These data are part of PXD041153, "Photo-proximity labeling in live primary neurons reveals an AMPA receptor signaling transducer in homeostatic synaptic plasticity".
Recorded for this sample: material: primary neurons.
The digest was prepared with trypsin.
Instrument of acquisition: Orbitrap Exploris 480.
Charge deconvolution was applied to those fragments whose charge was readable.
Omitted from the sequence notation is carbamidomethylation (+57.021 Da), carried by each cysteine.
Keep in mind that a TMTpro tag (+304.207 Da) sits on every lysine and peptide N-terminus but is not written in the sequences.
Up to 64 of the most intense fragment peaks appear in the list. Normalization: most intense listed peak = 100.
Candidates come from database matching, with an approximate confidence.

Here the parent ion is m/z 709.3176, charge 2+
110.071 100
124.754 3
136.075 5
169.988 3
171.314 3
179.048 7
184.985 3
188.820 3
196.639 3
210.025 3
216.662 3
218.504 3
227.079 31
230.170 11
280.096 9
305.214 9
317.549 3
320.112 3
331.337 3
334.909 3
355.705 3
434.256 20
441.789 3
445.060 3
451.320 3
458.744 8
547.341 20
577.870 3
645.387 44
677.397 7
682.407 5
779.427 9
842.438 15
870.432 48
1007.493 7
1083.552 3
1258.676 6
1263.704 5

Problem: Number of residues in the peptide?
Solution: It contains 8 residues.

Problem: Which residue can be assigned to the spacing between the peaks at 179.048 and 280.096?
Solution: The interval measures 101.048 and matches threonine (T), residue mass 101.048.

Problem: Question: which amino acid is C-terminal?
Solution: C, that is, cysteine.

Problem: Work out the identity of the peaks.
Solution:
  110.071 imm(H)
  136.075 imm(Y)
  179.048 y1
  280.096 y2
  305.214 intact tag
  434.256 b1
  547.341 b2
  682.407 a3
  842.438 a4
  870.432 b4
  1007.493 b5

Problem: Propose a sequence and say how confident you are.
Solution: EIYCHMTC
Probability correct: 99%

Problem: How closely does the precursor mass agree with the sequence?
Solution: Calc. m/z 709.3153, error +3.2 ppm.

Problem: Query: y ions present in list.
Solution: y1 and y2.